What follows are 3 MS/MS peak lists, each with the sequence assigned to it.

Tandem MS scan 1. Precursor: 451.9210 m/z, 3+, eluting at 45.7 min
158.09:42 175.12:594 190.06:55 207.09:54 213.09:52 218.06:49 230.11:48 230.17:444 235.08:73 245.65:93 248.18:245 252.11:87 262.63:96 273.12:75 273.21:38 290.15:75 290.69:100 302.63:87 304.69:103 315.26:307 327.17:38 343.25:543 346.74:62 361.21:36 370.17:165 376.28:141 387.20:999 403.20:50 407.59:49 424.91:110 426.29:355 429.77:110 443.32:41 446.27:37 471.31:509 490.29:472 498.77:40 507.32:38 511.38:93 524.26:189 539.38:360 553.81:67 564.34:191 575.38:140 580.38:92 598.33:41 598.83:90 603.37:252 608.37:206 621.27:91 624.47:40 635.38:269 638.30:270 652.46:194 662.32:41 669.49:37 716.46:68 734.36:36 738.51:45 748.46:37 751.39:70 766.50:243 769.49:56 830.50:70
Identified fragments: 175.12: y(1) +R, 290.15: y(2) +D, 387.20: y(3) +P, 524.26: y(4) +H, 262.63: y(4)²⁺, 638.30: y(5) +N, 751.39: y(6) +L, 343.25: b(1) +[+229.1629]-I, 490.29: b(2) +M[+15.9949], 603.37: b(3) +L, 716.46: b(4) +L, 830.50: b(5) +N, 158.09: y(1)-NH3, 273.12: y(2)-NH3, 370.17: y(3)-NH3, 621.27: y(5)-NH3, 734.36: y(6)-NH3, 426.29: b(2)-CH4SO, 539.38: b(3)-CH4SO, 652.46: b(4)-CH4SO, 766.50: b(5)-CH4SO, 315.26: a(1), 575.38: a(3), 213.09: int. PD, 252.11: int. NH, 230.17: whole tag
Putative IDs:
1. [+229.1629]-IM[+15.9949]LLNHPDR: confident, 99%
Calculated monoisotopic mass: 1352.7437 Da; Mass error: -1.9 ppm; Share of listed intensity explained: 64%; Neutral mass: 1352.741 Da

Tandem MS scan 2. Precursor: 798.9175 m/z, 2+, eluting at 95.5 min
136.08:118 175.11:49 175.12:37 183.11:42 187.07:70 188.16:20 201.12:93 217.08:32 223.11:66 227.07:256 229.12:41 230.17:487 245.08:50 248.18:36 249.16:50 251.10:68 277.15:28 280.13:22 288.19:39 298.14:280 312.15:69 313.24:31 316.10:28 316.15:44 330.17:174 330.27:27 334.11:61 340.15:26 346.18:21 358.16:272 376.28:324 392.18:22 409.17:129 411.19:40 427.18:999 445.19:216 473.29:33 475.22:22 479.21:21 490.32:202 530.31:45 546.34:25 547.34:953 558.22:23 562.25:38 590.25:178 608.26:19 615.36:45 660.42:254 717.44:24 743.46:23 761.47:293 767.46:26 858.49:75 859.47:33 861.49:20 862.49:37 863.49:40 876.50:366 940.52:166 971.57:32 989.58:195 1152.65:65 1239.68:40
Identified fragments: 376.28: y(1) +K[+229.1629], 490.32: y(2) +N, 547.34: y(3) +G, 660.42: y(4) +L, 761.47: y(5) +T, 876.50: y(6) +D, 989.58: y(7) +L, 1152.65: y(8) +Y, 1239.68: y(9) +S, 245.08: b(2) +[+42.0106]-SD, 358.16: b(3) +L, 445.19: b(4) +S, 608.26: b(5) +Y, 473.29: y(2)-NH3, 530.31: y(3)-NH3, 743.46: y(5)-H2O, 858.49: y(6)-H2O, 859.47: y(6)-NH3, 971.57: y(7)-H2O, 227.07: b(2)-H2O, 340.15: b(3)-H2O, 427.18: b(4)-H2O, 590.25: b(5)-H2O, 217.08: a(2), 330.17: a(3), 183.11: int. LS-H2O, 201.12: int. LS, 223.11: int. SY-CO, 229.12: int. DL, 249.16: int. YL-CO, 251.10: int. SY, 277.15: int. YL, 298.14: int. DLS-H2O, 316.15: int. DLS, 392.18: int. YLD, 479.21: int. DLSY, 136.08: imm Y, 230.17: whole tag
Putative IDs:
1. [+42.0106]-SDLSYLDTLGNK[+229.1629]: confident, 99%
Calculated monoisotopic mass: 1595.8246 Da; Mass error: -2.6 ppm; Share of listed intensity explained: 85%; Neutral mass: 1595.820 Da

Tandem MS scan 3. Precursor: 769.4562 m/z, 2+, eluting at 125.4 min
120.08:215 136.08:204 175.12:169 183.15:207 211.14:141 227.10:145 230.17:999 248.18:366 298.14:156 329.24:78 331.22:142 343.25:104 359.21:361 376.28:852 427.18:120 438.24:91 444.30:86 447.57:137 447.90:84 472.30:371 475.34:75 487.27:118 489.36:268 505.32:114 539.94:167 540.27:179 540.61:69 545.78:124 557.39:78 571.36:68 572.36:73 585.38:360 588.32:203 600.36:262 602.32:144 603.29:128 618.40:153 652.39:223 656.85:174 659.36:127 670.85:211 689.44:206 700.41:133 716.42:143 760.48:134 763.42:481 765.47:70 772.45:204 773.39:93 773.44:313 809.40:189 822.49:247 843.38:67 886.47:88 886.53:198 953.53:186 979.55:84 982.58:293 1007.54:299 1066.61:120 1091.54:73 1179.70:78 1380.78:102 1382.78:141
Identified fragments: 376.28: y(1) +K[+229.1629], 505.32: y(2) +E, 652.39: y(3) +F, 765.47: y(4) +I, 822.49: y(5) +G, 953.53: y(6) +M, 1066.61: y(7) +L, 1179.70: y(8) +L, 359.21: b(1) +[+229.1629]-E, 472.30: b(2) +L, 585.38: b(3) +L, 716.42: b(4) +M, 773.44: b(5) +G, 886.53: b(6) +I, 331.22: a(1), 444.30: a(2), 557.39: a(3), 120.08: imm F, 230.17: whole tag
Putative IDs:
1. [+229.1629]-ELLMGIFEK[+229.1629]: confident, 99%
Calculated monoisotopic mass: 1536.8991 Da; Mass error: -0.8 ppm; Share of listed intensity explained: 42%; Neutral mass: 1536.898 Da

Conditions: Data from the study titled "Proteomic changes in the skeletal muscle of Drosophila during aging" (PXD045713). This sample is of Drosophila melanogaster origin. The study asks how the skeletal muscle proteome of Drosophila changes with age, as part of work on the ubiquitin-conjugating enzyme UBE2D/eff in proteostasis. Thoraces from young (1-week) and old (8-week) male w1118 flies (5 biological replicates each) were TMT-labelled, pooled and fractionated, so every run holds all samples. Conditions of this sample: run type: fraction series; strain: w1118; material: thorax (skeletal muscle), male; mixed conditions: age 1 week and 8 weeks; fraction: 12. Proteolysis was carried out with trypsin. Note that the data were acquired on Orbitrap Fusion with HCD fragmentation.